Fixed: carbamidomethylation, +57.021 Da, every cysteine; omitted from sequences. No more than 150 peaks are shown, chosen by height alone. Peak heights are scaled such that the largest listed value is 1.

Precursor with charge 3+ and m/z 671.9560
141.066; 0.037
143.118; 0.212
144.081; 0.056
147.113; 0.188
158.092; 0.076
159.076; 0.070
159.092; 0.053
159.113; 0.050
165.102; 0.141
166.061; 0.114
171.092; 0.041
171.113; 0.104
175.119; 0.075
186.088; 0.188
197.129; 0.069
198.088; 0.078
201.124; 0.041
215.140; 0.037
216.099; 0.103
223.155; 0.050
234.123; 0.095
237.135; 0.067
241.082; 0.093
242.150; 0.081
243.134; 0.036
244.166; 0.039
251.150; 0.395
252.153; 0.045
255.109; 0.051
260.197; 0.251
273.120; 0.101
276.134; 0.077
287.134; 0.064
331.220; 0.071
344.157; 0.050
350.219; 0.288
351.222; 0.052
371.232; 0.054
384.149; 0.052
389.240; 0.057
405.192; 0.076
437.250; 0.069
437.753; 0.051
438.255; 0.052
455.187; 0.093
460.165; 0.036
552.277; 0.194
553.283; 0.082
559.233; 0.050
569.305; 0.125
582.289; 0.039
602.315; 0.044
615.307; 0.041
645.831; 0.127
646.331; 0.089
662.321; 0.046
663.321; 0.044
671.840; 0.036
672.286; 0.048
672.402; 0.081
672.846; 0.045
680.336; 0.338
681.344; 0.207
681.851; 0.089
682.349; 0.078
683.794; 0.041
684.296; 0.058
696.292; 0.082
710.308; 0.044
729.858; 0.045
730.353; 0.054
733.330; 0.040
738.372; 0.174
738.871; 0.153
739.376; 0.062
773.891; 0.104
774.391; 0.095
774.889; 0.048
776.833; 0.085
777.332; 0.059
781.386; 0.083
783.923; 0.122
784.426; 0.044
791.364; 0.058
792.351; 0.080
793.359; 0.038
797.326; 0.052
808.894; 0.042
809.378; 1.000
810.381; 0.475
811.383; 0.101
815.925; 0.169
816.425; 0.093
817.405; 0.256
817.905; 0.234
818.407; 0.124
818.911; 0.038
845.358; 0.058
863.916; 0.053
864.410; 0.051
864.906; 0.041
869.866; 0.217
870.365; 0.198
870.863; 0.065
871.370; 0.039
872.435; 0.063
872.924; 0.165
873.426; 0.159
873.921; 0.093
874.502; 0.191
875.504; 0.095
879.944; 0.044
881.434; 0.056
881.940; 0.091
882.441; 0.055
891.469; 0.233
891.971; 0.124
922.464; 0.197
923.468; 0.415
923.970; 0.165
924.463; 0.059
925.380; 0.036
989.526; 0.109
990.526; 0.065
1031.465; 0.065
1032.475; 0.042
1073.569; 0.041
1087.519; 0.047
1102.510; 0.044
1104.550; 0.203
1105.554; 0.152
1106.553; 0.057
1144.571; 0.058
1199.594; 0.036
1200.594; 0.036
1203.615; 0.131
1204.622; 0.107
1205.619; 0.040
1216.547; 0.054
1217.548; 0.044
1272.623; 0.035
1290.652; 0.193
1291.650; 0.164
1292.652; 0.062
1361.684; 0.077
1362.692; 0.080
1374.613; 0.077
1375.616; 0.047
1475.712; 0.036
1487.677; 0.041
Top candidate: FQGEWGTVCDDSWDRR
Chance of being right: 0.90
Molecular formula: C86H120N26O29S | Precursor mass error: +1.3 ppm | Bond coverage: 5 of 15 | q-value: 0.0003 | Neutral mass: 2012.846 Da
Peak identities: 175.119 y1, 331.220 y2, 683.794 y11++, 776.833 y12++, 869.866 y14++, 276.134 b2, 158.092 y1-NH3, 925.380 y15-NH3++, 159.092 imm(W), 684.296 y11++ isotope, 777.332 y12++ isotope, 870.365 y14++ isotope, 870.863 y14++ 2nd isotope, 871.370 y14++ 3rd isotope

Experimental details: The sample under study is from Rattus norvegicus. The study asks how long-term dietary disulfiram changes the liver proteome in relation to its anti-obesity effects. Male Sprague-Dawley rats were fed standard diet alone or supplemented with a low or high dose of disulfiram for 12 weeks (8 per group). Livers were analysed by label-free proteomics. Conditions of this sample: strain: Sprague-Dawley; material: liver; treatment: disulfiram; dose: 100 mg/kg body weight; medium: standard diet; time: 12 weeks. Proteins were cut into peptides with trypsin. Peptides were fragmented with HCD and the spectra were recorded on Q Exactive.